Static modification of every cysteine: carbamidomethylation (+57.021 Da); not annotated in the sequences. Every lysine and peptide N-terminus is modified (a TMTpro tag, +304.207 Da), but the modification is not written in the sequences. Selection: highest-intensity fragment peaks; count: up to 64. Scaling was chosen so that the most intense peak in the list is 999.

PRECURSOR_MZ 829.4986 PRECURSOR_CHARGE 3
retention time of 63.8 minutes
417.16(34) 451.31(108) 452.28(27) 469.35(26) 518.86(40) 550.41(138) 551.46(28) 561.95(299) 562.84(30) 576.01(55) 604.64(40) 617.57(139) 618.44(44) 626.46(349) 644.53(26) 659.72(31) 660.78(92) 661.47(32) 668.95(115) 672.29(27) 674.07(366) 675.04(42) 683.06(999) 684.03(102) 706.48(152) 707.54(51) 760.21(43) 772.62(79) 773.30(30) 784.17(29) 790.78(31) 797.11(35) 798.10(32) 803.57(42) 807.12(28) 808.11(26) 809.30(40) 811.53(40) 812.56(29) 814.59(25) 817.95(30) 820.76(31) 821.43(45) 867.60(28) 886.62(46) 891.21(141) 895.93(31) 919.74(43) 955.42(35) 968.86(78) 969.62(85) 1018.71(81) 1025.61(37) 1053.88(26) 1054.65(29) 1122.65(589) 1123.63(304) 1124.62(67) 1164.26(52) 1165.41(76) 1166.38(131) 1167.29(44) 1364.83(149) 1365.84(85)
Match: KAEVNTIPGFDGVVK
Probability correct: 99%
Chemical formula: C95[13C]21H191N21[15N]6O31
Intensity explained: 71%
Bonds covered: 10 of 14
Protein match: Propionyl-CoA carboxylase alpha chain, mitochondrial (PCCA, P05165)
Protein positions: 186-200
Measured neutral mass: 2485.474 Da
Order not shown by the fragments: K1-E3, G9-F10, G12-V13
Assigned peaks: b7^2 = 683.06; y8 = 1122.65; b7-18^2 = 674.07; b6^2 = 626.46; y8 isotope = 1123.63; y8^2 = 561.95; y4 = 706.48; b7 = 1364.83; b11^2 = 891.21; b6-18^2 = 617.57; y2 = 550.41; y10^2 = 668.95; y1 = 451.31; b7 isotope = 1365.84; b14^2 or b4-18 = 1018.71; b5^2 = 576.01; y4 isotope = 707.54; y5 = 821.43; y5-18 = 803.57; b4^2 = 518.86; y7 = 1025.61; y2 isotope = 551.46; y1 isotope = 452.28; b3^2 = 469.35

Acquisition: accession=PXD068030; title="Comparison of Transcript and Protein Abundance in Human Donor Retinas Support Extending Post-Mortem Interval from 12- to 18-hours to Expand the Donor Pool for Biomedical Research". The biological source of the sample is Homo sapiens. Conditions of this sample: material: retina (macular punch inferior to fovea); mixed in multiplex: post-mortem interval 12 h and 18 h, 7 donors; fraction: high pH fraction 31% acetonitrile. The peptides result from digestion with trypsin. For these measurements the instrument was Orbitrap Eclipse and fragmentation was done by CID. Expect fragment mass errors of up to 0.5 m/z.